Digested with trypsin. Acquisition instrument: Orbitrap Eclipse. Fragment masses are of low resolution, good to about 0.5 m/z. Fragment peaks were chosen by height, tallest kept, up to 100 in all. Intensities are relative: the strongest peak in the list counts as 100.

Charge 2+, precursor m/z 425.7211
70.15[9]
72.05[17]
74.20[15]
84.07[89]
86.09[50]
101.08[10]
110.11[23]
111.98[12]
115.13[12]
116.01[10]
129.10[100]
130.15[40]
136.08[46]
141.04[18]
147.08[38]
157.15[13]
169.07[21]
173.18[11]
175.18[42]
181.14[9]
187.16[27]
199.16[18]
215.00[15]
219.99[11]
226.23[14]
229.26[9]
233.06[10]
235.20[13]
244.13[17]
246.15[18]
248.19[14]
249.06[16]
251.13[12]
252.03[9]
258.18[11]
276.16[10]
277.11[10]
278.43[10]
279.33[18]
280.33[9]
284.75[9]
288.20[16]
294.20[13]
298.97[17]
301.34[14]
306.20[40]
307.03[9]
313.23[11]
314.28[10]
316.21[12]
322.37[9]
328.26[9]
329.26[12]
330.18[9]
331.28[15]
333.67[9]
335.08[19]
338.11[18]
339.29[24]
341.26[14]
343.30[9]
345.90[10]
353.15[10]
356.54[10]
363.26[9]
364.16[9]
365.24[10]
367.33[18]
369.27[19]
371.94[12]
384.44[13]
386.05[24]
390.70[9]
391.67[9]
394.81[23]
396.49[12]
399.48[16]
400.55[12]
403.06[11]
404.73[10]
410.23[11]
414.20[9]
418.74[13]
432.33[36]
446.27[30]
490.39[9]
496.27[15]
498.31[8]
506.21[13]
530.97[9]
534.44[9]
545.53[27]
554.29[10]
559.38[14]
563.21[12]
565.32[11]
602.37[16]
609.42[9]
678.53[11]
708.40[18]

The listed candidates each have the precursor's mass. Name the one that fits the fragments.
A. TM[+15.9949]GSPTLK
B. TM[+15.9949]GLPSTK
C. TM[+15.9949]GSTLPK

TM[+15.9949]GLPSTK, option B. Matched b and y ions per candidate: 8 for A, 10 for B and 8 for C.

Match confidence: very strong, 99%
Peak assignments:
129.10: y1-H2O
86.09: L/I immonium
306.20: b3
147.08: y1
432.33: y4
545.53: y5
602.37: y6
288.20: b3-H2O
249.06: b2
74.20: a1
248.19: y2
70.15: P immonium
498.31: b5-H2O